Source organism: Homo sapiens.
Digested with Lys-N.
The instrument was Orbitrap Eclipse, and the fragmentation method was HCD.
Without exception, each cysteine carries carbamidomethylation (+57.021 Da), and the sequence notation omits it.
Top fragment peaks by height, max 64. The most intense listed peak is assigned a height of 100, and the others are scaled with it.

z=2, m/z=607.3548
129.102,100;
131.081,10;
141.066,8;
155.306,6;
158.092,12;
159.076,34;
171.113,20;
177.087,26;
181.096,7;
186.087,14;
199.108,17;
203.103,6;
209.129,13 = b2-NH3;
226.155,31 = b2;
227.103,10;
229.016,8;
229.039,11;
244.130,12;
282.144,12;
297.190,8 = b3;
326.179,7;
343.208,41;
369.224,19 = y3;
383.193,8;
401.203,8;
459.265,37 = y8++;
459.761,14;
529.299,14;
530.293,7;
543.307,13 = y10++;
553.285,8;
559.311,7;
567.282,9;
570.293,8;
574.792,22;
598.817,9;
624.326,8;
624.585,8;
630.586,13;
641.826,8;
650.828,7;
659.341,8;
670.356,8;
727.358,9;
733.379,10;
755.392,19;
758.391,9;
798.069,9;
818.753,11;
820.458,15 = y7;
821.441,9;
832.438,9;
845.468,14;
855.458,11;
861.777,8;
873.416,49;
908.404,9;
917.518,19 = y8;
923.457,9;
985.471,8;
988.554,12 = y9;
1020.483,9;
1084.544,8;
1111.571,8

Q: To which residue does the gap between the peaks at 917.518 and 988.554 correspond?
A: The spacing comes out at 71.036. That corresponds to alanine (A), residue mass 71.037.

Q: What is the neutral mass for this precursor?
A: Result 1212.695 Da; calc: (m/z − 1.00728) × 2.

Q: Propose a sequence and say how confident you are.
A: {"KPAPPKPEPRP": "firm"}

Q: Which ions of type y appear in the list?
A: y3, y7, y8, y9 and y10.

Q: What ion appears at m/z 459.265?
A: The m/z 459.265 peak is y8++, meaning the last 8 residues (PPKPEPRP), charge 2+.

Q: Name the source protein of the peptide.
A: High mobility group nucleosome-binding domain-containing protein 4 (HMGN4, O00479), residues 31 to 41.